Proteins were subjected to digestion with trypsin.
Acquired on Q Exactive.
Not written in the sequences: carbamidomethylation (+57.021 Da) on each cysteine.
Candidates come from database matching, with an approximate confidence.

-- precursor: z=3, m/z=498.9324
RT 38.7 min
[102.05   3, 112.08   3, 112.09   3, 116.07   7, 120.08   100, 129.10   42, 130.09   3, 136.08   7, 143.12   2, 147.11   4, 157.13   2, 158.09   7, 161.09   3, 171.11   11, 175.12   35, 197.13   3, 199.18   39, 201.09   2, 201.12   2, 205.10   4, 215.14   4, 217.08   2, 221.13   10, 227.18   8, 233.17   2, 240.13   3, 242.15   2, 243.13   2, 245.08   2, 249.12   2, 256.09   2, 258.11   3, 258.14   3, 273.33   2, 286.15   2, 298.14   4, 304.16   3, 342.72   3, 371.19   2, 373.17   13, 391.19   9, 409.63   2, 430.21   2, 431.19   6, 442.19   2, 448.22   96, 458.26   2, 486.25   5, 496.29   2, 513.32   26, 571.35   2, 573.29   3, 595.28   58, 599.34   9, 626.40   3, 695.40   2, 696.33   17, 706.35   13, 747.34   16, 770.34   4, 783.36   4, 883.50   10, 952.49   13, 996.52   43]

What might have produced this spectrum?
LIKEDLSTFGSER
Estimated confidence: firm

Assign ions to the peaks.
| m/z | ion |
|---|---|
| 102.05 | imm. E |
| 112.09 | imm. R-NH3 |
| 120.08 | imm. F |
| 158.09 | y1-NH3 |
| 175.12 | y1 |
| 199.18 | a2 |
| 201.12 | int. LS |
| 217.08 | int. SE |
| 221.13 | int. TF-CO |
| 227.18 | b2 |
| 240.13 | int. KE-H2O |
| 245.08 | int. ED |
| 249.12 | int. TF |
| 258.14 | int. KE |
| 286.15 | y2-H2O |
| 298.14 | y5++ |
| 304.16 | y2 |
| 373.17 | int. KED |
| 391.19 | y3 |
| 430.21 | y4-H2O |
| 431.19 | y4-NH3 |
| 448.22 | y4 |
| 486.25 | int. IKED |
| 571.35 | a5 |
| 595.28 | y5 |
| 599.34 | b5 |
| 695.40 | b6-NH3 |
| 696.33 | y6 |
| 783.36 | y7 |

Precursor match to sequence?
Theory gives m/z 498.9315; the error is then +1.9 ppm.

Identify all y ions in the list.
y1, y2, y3, y4, y5, y6 and y7.